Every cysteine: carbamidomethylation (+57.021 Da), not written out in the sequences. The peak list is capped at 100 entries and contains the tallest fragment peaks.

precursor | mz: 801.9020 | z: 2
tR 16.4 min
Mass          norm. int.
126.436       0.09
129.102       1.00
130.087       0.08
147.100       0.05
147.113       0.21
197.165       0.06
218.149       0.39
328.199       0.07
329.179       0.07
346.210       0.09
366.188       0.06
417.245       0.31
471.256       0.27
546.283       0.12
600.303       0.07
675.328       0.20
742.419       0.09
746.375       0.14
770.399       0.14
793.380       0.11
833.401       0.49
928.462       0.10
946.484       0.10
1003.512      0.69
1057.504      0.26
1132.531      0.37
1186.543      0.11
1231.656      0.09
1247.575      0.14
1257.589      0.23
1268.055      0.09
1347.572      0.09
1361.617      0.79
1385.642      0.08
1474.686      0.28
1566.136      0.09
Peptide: KINDEGLSAEEAQAK (99%)
Chemical formula: C66H111N19O27 | Calculated monoisotopic mass: 1601.7897 Da | Share of listed intensity explained: 91% | Cleavages seen: 14 of 14 | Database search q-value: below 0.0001 | Species: Sordaria macrospora | Neutral mass: 1601.789 Da
Fragment matches: y1-H2O (129.102); y1-NH3 (130.087); y1 (147.113); y2 (218.149); y3-H2O (328.199); y3-NH3 (329.179); y3 (346.210); y4 (417.245); b4 (471.256); y5 (546.283); b5 (600.303); y6 (675.328); y7 (746.375); b7 (770.399); precursor-NH3++ (793.380); y8 (833.401); b9 (928.462); y9 (946.484); y10 (1003.512); b10 (1057.504); y11 (1132.531); b11 (1186.543); y12 (1247.575); b12 (1257.589); y13 (1361.617); b13 (1385.642); y14 (1474.686)

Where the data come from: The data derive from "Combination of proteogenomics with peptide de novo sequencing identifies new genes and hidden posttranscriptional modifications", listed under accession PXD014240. Species sampled: Sordaria macrospora. Experimental condition: strain: R19027 (wild type); genotype: wild type; genome: PRJNA391581; material: mycelium; time: 7 days; medium: BMM liquid medium; method: trypsin digestion, pH 8. Enzymatic digestion was performed using trypsin.